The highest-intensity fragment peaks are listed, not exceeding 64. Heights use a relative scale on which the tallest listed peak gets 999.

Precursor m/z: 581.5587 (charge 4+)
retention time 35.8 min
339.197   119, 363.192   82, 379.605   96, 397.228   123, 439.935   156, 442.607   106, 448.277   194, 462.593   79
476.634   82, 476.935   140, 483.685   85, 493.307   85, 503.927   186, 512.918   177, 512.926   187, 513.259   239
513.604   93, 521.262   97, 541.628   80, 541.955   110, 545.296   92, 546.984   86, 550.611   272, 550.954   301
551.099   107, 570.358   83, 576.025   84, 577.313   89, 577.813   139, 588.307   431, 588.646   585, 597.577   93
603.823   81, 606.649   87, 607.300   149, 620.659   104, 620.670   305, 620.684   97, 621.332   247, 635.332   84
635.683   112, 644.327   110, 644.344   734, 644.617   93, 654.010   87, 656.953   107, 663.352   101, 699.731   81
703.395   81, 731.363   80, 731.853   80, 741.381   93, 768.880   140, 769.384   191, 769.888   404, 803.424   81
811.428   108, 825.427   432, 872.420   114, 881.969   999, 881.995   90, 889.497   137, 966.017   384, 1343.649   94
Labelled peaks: b7 = 872.420, b13²⁺ = 768.880, b13³⁺ = 512.926, b14²⁺ = 825.427, b14³⁺ = 550.611, b15²⁺ = 881.969, b15³⁺ = 588.307, b16³⁺ = 620.659, b17²⁺ = 966.017, b17³⁺ = 644.344, parent-NH3⁴⁺ = 577.313, b13³⁺+i = 513.259, b15³⁺+i = 588.646, b13²⁺+i = 769.384
Putative IDs:
  (ac)-SSKQHYVKLNDGHLIPALGFG: 0.90
Mods: acetylation on the N-terminus
Explained intensity: 45%
Backbone bonds with an ion: 6 of 20
Protein's organism: Mus musculus

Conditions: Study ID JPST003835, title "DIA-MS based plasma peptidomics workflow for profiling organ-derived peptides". Derived from Mus musculus. Recorded for this sample: material: liver; extract: endogenous peptide extract. Protease: none. Instrument: timsTOF HT.